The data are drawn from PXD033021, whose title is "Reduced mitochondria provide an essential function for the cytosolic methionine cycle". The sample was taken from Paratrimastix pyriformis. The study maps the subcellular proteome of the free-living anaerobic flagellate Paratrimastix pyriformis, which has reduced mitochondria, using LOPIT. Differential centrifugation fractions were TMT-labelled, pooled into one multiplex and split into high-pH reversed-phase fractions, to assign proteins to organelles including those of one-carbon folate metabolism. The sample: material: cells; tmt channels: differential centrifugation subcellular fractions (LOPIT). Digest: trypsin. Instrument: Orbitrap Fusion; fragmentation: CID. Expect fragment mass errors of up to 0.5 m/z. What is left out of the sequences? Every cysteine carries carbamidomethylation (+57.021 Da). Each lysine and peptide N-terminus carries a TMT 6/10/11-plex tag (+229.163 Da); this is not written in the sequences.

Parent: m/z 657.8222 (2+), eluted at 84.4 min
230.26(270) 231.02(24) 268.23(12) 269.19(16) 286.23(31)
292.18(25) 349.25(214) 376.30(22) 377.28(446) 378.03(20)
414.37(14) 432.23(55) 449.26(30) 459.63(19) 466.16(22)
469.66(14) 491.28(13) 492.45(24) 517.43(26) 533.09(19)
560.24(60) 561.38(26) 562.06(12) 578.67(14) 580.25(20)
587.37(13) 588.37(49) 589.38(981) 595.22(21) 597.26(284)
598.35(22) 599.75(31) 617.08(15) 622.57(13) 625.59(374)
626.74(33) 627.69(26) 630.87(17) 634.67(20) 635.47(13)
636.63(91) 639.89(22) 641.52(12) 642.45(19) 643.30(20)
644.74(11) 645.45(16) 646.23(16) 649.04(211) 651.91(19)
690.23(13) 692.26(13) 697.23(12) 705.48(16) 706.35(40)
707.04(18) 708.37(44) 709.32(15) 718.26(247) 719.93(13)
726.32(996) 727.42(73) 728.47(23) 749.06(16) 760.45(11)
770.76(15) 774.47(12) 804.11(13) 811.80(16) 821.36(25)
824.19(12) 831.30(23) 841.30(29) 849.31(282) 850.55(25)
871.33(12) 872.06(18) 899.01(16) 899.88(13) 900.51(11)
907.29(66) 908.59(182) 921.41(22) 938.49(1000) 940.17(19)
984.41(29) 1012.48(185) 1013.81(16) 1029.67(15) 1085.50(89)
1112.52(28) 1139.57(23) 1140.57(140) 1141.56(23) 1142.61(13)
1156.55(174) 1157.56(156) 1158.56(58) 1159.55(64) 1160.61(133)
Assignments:
m/z 466.16: y3
m/z 597.26: y4
m/z 726.32: y5
m/z 841.30: y6
m/z 938.49: y7
m/z 377.28: b1
m/z 589.38: b3
m/z 718.26: b4
m/z 849.31: b5
m/z 1012.48: b6
m/z 1140.57: b7
m/z 286.23: y2-NH3
m/z 449.26: y3-NH3
m/z 580.25: y4-NH3
m/z 708.37: y5-H2O
m/z 921.41: y7-NH3
m/z 831.30: b5-H2O
m/z 349.25: a1
m/z 1112.52: a7
m/z 649.04: precursor-H2O^2
m/z 598.35: y4+i
m/z 727.42: y5+i
m/z 1141.56: b7+i
Candidates, best first:
1) FPDEMYQR (confidence 0.99)
Mods: only the fixed ones
Formula: C56[13C]4H88N13[15N]O17S
Theoretical neutral mass: 1313.6277 Da
Matched intensity: 64%
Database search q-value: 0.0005
Source protein: NAD(P) transhydrogenase, mitochondrial (PAPYR_8461, B0F474)
Residues: 579-586
Protein's organism: Paratrimastix pyriformis